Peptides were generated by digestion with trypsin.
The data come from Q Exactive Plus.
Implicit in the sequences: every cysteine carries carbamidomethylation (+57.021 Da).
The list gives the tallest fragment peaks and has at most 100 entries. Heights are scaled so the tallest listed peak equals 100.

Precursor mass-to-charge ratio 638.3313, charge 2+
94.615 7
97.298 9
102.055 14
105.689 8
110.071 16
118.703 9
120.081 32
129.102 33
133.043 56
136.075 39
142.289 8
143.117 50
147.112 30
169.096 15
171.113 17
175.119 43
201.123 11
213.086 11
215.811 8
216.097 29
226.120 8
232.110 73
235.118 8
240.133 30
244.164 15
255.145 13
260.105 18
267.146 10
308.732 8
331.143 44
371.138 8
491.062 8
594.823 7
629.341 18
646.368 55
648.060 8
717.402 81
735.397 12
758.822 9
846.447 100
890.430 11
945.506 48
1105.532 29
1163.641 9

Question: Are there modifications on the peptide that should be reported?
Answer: The answer is no.

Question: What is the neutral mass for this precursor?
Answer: Applying (m/z − 1.00728) × 2 yields 1274.648 Da.

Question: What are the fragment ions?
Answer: y8 846.447, y7 717.402, internal VC-CO 232.110, Imm-C(cam) 133.043, y6 646.368, a2 143.117, y9 945.506, b3 331.143, y1 175.119, y10 1105.532, internal VC 260.105, y6-NH3 629.341, b2 171.113, Imm-E 102.055

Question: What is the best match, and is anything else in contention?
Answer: AVCVEAGMVALR
Confidence in the match: 0.99

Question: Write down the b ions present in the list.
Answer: b2 and b3.

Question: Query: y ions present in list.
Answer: y1, y6, y7, y8, y9 and y10.